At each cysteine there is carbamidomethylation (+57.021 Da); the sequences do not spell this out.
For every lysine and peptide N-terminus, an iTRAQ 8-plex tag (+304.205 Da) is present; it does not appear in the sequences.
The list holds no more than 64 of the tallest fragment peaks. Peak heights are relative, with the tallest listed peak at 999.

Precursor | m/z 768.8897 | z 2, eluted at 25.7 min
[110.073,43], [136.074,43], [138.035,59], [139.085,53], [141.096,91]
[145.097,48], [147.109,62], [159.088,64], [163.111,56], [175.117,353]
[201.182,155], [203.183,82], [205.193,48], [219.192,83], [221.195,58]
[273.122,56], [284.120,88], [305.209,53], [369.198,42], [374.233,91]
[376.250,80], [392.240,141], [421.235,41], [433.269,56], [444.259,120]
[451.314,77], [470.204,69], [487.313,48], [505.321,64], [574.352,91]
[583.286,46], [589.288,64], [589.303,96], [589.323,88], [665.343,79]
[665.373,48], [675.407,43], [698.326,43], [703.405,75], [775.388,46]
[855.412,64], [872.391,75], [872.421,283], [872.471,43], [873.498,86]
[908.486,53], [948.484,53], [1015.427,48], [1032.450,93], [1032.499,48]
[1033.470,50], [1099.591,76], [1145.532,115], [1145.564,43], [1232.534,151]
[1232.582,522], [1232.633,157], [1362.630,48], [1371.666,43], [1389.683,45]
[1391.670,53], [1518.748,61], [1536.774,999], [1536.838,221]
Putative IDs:
1) SLCPGEWIDR, 0.99
PTMs: only the fixed ones | Chemical formula: C60[13C]7H105N18[15N]O20S | Calculated monoisotopic mass: 1535.7709 Da | Share of listed intensity explained: 42% | Bonds covered: 5 of 9 | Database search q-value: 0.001 | Protein's organism: Arachis hypogaea | Observed mass: 1535.765 Da | Order taken from the database: P4-E6, W7-D9
Assignments: 159.088 is Imm-W, 175.117 is y1, 273.122 is y2-NH3, 284.120 is internal-PGE, 305.209 is tag ion, 392.240 is b1, 470.204 is internal-PGEW, 487.313 is b2-H2O, 505.321 is b2, 583.286 is internal-PGEWI, 589.303 is y4, 665.343 is b3, 872.421 is y7, 948.484 is b6, 1015.427 is y8-NH3, 1032.450 is y8, 1145.532 is y9, 1536.774 is precursor

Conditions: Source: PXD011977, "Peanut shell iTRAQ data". The sample comes from Arachis hypogaea. Recorded for this sample: run type: fraction series; material: shell; extract: high-pH reversed-phase peptide fraction; itraq channels: mixed treatment conditions. The peptides come from proteins digested with trypsin. Source instrument: TripleTOF 5600.